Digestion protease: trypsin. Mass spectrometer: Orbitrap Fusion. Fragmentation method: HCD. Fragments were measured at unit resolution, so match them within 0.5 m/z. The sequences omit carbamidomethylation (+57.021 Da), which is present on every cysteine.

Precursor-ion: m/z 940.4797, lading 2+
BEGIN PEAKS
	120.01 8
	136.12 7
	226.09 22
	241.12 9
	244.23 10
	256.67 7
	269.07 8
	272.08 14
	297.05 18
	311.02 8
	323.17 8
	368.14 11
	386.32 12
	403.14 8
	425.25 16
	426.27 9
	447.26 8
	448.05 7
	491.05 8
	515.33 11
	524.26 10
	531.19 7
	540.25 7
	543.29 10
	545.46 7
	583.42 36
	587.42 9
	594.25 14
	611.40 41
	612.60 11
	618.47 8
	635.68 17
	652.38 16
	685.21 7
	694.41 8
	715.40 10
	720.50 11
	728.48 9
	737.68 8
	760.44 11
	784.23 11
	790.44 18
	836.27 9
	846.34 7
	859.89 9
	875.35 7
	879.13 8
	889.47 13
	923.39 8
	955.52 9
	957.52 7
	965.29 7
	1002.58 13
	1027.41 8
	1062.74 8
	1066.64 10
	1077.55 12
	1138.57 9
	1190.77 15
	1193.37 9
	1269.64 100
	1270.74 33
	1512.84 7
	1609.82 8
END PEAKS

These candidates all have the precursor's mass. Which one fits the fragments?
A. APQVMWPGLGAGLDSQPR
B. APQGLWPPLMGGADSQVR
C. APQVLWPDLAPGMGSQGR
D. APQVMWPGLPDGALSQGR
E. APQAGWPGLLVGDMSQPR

Selected: E, APQAGWPGLLVGDMSQPR.

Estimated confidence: 99%
Ion assignments: a3 269.07; y2 272.08; b3 297.05; b4 368.14; b5 425.25; a6 583.42; b6-NH3 594.25; b6 611.40; b6 iso1 612.60; y5 618.47; y12 2+ 635.68; y6-H2O 715.40; y13 2+ 728.48; y7 790.44; y8 889.47; y9 1002.58; a11 1062.74; y12 1269.64; y12 iso1 1270.74; y14 1512.84